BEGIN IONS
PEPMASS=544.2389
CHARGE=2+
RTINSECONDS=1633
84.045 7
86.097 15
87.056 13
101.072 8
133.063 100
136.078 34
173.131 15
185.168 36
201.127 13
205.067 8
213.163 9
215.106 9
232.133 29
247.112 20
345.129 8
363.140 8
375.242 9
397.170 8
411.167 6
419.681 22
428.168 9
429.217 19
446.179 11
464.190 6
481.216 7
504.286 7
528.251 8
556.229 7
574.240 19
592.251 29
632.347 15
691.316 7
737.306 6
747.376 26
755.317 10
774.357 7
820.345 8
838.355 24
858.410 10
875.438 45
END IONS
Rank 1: M[+15.9949]GGTTQYTVN (confidence 99%)
Elemental formula: C44H70N12O18S
Calculated mass: 1086.4652 Da
Error: -1.8 ppm
Share of listed intensity explained: 57%
Specificity: one end was not made by the enzyme
Order not fixed by the main ion series: M1-G2, G3-T4
Interpreted peaks: 84.045 [immonium Q-NH3]; 87.056 [immonium N]; 101.072 [immonium Q]; 133.063 [y1]; 136.078 [immonium Y]; 173.131 [int. TV-CO]; 201.127 [int. TV]; 205.067 [b2]; 215.106 [y2-NH3]; 232.133 [y2]; 345.129 [b4-H2O]; 363.140 [b4]; 446.179 [b5-H2O]; 464.190 [b5]; 528.251 [b6-CH4SO]; 574.240 [b6-H2O]; 592.251 [b6]; 691.316 [b7-CH4SO]; 737.306 [b7-H2O]; 755.317 [b7]; 838.355 [b8-H2O]

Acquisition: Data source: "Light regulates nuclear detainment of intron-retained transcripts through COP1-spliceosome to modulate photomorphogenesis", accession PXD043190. Sample from Arabidopsis thaliana. For digestion, trypsin was used. Peptides were fragmented with HCD and the spectra were recorded on Orbitrap Fusion.